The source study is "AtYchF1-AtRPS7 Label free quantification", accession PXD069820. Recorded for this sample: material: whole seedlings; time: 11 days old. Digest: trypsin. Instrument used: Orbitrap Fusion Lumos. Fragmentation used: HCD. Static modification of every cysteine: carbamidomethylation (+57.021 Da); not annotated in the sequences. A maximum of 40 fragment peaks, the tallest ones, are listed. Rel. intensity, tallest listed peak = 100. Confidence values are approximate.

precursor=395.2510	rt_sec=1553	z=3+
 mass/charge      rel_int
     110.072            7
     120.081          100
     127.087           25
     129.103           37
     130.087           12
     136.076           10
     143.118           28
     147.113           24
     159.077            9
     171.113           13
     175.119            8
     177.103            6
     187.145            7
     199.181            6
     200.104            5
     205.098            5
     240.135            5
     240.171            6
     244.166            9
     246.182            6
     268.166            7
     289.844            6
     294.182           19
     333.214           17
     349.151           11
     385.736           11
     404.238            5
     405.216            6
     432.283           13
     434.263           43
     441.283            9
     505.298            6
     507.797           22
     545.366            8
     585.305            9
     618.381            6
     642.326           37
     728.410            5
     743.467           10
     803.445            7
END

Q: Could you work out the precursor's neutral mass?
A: By the relation M = (m/z − 1.00728) × 3, M is 1182.731 Da.

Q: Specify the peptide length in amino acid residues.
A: A total of 11 residues.

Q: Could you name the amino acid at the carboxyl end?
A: Lysine, written K.

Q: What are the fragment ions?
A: y1 at 147.113; y2 at 246.182; y3 at 333.214; y4 at 432.283; y5 at 545.366; y7 at 743.467; b2 at 200.104; b4 at 441.283; y1-H2O at 129.103; y1-NH3 at 130.087

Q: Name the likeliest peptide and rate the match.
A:
- AQKLPTLVSVK [0.99]

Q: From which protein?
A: Probable N-acetyl-gamma-glutamyl-phosphate reductase, chloroplastic (At2g19940, Q93Z70), residues 108 to 118 (other genes whose proteins hold it: 1).